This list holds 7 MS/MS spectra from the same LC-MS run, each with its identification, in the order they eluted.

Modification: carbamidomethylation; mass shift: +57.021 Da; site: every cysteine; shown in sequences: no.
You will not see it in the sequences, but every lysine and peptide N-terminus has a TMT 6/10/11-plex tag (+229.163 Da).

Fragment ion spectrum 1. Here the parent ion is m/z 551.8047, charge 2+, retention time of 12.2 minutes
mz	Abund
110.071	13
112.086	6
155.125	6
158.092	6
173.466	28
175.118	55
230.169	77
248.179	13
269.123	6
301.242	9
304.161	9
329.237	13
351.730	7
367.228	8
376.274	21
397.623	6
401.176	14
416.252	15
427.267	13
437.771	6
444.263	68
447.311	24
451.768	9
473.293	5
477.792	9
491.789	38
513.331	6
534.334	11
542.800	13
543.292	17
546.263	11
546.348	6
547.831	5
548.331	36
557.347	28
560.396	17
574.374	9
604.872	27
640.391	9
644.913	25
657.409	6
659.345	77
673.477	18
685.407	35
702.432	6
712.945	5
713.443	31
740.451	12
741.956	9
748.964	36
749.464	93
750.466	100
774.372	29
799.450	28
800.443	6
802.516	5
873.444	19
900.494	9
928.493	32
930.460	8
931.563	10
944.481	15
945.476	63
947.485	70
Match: VDLQNER
Confidence: 99%
Mods: only the fixed ones
Formula: C43[13C]4H80N13[15N]O16
Backbone bonds with an ion: 6 of 6
Annotated peaks: y1+ at 175.118, y2+ at 304.161, y4+ at 546.263, y5+ at 659.345, y6+ at 774.372, b1+ at 329.237, b2+ at 444.263, b3+ at 557.347, b4+ at 685.407, b5+ at 799.450, b6+ at 928.493, y1-NH3+ at 158.092, y3-NH3+ at 401.176, a1+ at 301.242, a4+ at 657.409, a6+ at 900.494, p-H2O++ at 542.800, p-NH3++ at 543.292, Imm-R-NH3 at 112.086, whole tag at 230.169
Probable co-eluting peptide: HKEELIAK/3 at m/z 552.35, with y1+ at 376.274, y2+ at 447.311, y3+ at 560.396, y4+ at 673.477, y5+ at 802.516, y6+ at 931.563

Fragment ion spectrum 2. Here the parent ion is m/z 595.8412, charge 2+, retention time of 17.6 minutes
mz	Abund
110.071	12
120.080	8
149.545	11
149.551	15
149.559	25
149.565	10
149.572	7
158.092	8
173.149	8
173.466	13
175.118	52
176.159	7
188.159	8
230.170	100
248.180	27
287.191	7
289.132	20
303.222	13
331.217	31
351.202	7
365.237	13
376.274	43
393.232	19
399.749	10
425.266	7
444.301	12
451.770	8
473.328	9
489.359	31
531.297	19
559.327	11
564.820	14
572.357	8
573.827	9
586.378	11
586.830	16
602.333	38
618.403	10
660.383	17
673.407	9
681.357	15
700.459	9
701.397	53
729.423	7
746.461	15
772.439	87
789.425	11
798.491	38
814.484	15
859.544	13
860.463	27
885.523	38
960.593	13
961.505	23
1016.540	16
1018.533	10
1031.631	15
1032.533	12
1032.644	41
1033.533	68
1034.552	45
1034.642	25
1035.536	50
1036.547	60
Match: TAEAVAIMR
Confidence: 99%
Mods: only the fixed ones
Formula: C48[13C]4H92N13[15N]O15S
Backbone bonds with an ion: 8 of 8
Annotated peaks: y1+ at 175.118, y6+ at 660.383, y7+ at 789.425, y8+ at 860.463, b1+ at 331.217, b3+ at 531.297, b4+ at 602.333, b5+ at 701.397, b6+ at 772.439, b7+ at 885.523, y1-NH3+ at 158.092, y2-NH3+ at 289.132, a1+ at 303.222, a5+ at 673.407, p-H2O++ at 586.830, whole tag at 230.170

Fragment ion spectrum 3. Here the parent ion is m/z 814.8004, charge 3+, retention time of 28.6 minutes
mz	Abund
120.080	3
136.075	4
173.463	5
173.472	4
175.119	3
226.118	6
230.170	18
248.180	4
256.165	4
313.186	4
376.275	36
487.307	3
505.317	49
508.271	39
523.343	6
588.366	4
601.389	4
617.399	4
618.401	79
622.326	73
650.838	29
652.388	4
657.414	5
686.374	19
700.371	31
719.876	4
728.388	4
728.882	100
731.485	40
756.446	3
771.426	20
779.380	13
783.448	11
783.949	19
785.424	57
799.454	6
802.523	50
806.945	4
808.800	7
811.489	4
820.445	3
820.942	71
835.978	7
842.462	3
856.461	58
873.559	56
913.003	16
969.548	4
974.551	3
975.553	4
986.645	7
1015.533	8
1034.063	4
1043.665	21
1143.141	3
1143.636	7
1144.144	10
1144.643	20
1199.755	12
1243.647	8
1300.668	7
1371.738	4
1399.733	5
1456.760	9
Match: TTRPAGSDIDGVGIAAILEK
Confidence: 99%
Mods: only the fixed ones
Formula: C101[13C]8H186N26[15N]2O34
Backbone bonds with an ion: 12 of 19
Annotated peaks: y1+ at 376.275, y2+ at 505.317, y3+ at 618.401, y4+ at 731.485, y5+ at 802.523, y6+ at 873.559, y7+ at 986.645, y8+ at 1043.665, y10+ at 1199.755, b3+ at 588.366, b8+ at 1015.533, b8++ at 508.271, b10+ at 1243.647, b10++ at 622.326, b11+ at 1300.668, b11++ at 650.838, b12+ at 1399.733, b12++ at 700.371, b13+ at 1456.760, b13++ at 728.882, b14++ at 785.424, b15++ at 820.942, b16++ at 856.461, b17++ at 913.003, b18++ at 969.548, b19++ at 1034.063, y2-H2O+ at 487.307, y14-NH3++ at 806.945, b13-H2O++ at 719.876, a12+ at 1371.738, p-H2O+++ at 808.800, int. PAG at 226.118, int. IAA at 256.165, int. GIAA at 313.186, whole tag at 230.170

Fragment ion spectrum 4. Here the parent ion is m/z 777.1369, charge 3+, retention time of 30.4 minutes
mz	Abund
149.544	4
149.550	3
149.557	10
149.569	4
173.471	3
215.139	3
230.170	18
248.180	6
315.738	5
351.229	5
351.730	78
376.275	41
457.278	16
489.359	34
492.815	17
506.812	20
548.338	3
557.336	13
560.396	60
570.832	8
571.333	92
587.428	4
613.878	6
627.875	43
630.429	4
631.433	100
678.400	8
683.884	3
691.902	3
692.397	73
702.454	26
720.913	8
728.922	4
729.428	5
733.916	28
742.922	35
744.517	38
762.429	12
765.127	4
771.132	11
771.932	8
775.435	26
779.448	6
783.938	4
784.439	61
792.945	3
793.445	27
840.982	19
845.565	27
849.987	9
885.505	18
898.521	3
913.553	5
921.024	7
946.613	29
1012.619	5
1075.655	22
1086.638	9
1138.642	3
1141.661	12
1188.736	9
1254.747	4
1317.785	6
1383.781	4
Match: KDPNVEIETTIAALK
Confidence: 99%
Mods: only the fixed ones
Formula: C96[13C]12H184N21[15N]3O31
Backbone bonds with an ion: 13 of 14
Annotated peaks: y1+ at 376.275, y2+ at 489.359, y3+ at 560.396, y4+ at 631.433, y5+ at 744.517, y6+ at 845.565, y7+ at 946.613, y8+ at 1075.655, y9+ at 1188.736, y10+ at 1317.785, b1+ at 587.428, b2+ at 702.454, b2++ at 351.730, b4+ at 913.553, b4++ at 457.278, b5+ at 1012.619, b5++ at 506.812, b6+ at 1141.661, b6++ at 571.333, b7+ at 1254.747, b7++ at 627.875, b8+ at 1383.781, b8++ at 692.397, b9++ at 742.922, b10++ at 793.445, b11++ at 849.987, b12++ at 885.505, b13++ at 921.024, b8-NH3++ at 683.884, b9-H2O++ at 733.916, b10-H2O++ at 784.439, b11-H2O++ at 840.982, p-H2O+++ at 771.132, int. TI at 215.139, whole tag at 230.170

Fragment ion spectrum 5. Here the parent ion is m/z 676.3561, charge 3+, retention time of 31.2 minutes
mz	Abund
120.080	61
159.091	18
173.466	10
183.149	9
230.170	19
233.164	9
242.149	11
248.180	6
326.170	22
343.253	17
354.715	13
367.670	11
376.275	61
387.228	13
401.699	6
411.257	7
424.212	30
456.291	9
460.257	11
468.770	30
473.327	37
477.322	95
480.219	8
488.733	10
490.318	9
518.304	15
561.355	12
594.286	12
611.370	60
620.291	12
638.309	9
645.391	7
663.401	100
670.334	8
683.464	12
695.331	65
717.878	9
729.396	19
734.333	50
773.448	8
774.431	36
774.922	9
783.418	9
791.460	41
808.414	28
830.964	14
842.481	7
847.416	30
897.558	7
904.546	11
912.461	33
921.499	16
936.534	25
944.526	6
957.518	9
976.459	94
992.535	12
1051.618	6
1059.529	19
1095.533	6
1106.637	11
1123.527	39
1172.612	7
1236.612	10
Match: M[+15.9949]QDNLEFLQWTK
Confidence: 99%
Mods: oxidation on M1
Formula: C86[13C]8H145N19[15N]2O26S
Backbone bonds with an ion: 9 of 11
Annotated peaks: y1+ at 376.275, y2+ at 477.322, y3+ at 663.401, y4+ at 791.460, y5+ at 904.546, y6+ at 1051.618, b3+ at 620.291, b4+ at 734.333, b5+ at 847.416, b6+ at 976.459, b7+ at 1123.527, b8+ at 1236.612, y3-H2O+ at 645.391, y4-H2O+ at 773.448, y4-NH3+ at 774.431, y4-H2O++ at 387.228, b4-CH4SO+ at 670.334, b5-CH4SO+ at 783.418, b6-CH4SO+ at 912.461, b7-CH4SO+ at 1059.529, b8-CH4SO+ at 1172.612, a7+ at 1095.533, int. LQ at 242.149, Imm-F at 120.080, Imm-W at 159.091, whole tag at 230.170
Probable co-eluting peptide: IPGNPLDVAILGTSSSTR/3 at m/z 676.38, with b4+ at 611.370, y6+ at 638.309, y7+ at 695.331, y8+ at 808.414, y9+ at 921.499, b7+ at 936.534, y10+ at 992.535, b9+ at 1106.637

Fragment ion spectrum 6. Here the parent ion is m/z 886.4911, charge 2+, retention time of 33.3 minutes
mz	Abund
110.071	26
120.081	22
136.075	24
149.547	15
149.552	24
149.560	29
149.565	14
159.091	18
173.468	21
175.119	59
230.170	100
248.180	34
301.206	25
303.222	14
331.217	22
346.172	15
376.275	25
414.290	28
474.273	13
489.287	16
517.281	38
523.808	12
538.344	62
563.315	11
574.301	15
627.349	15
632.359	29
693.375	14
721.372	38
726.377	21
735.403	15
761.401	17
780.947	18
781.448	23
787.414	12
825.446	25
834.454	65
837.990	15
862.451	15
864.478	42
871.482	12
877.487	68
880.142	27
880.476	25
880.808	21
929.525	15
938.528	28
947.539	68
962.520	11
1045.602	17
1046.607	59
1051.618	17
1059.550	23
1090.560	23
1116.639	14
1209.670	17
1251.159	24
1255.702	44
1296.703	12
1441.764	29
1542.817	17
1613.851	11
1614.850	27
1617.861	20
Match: TGEGFLLVYSITSR
Confidence: 99%
Mods: only the fixed ones
Formula: C78[13C]4H131N18[15N]O24
Backbone bonds with an ion: 10 of 13
Annotated peaks: y1+ at 175.119, y5+ at 563.315, y6+ at 726.377, y7+ at 825.446, y8+ at 938.528, y9+ at 1051.618, y11+ at 1255.702, y13+ at 1441.764, b1+ at 331.217, b3+ at 517.281, b4+ at 574.301, b5+ at 721.372, b6+ at 834.454, b7+ at 947.539, b8+ at 1046.607, b9+ at 1209.670, b10+ at 1296.703, y3-NH3+ at 346.172, b7-H2O+ at 929.525, a1+ at 303.222, a3+ at 489.287, a5+ at 693.375, p-H2O++ at 877.487, Imm-F at 120.081, Imm-Y at 136.075, whole tag at 230.170

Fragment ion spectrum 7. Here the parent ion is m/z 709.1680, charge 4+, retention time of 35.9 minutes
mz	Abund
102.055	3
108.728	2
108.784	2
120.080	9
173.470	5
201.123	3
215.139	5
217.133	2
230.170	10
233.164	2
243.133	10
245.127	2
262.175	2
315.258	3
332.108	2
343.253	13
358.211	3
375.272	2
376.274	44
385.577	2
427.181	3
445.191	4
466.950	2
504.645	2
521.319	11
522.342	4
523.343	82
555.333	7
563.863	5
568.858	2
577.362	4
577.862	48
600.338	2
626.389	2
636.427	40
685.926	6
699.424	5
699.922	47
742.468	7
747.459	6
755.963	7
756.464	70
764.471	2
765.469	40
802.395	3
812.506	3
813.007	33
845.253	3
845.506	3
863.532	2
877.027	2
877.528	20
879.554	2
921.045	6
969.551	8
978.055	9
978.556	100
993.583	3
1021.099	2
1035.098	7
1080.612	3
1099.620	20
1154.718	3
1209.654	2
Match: LPDEKLPFLLESDIELFK
Confidence: 99%
Mods: only the fixed ones
Formula: C126[13C]12H220N23[15N]3O36
Backbone bonds with an ion: 15 of 17
Annotated peaks: y1+ at 376.274, y2+ at 523.343, y2++ at 262.175, y3+ at 636.427, y4+ at 765.469, y6+ at 993.583, y7+ at 1080.612, y8+ at 1209.654, b1+ at 343.253, b3+ at 555.333, b5++ at 521.319, b6+ at 1154.718, b6++ at 577.862, b7++ at 626.389, b8++ at 699.922, b9++ at 756.464, b10++ at 813.007, b11++ at 877.528, b12++ at 921.045, b13++ at 978.556, b14++ at 1035.098, b15++ at 1099.620, y4-H2O+ at 747.459, b6-H2O++ at 568.858, b13-H2O++ at 969.551, a1+ at 315.258, int. LE-CO at 215.139, int. PF-CO at 217.133, int. LE at 243.133, int. PF at 245.127, int. ESD at 332.108, int. LPF at 358.211, int. LESD at 445.191, int. PFLLE at 600.338, Imm-E at 102.055, Imm-F at 120.080, whole tag at 230.170

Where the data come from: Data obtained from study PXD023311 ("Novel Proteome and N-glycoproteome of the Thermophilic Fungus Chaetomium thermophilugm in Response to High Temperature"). Taxon: Thermochaetoides thermophila. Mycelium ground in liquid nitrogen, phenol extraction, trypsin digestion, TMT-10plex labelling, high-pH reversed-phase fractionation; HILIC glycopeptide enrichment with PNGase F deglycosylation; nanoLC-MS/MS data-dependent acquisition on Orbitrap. Conditions of this sample: strain: CGMCC 3.17990; material: mycelium; medium: CCM medium; time: 3 days growth; temperature: 30, 50 and 55 °C mixed in one TMT set; fraction: 6. Enzyme used for proteolysis: trypsin. Mass spectrometer: Q Exactive Plus. Fragmentation method: HCD.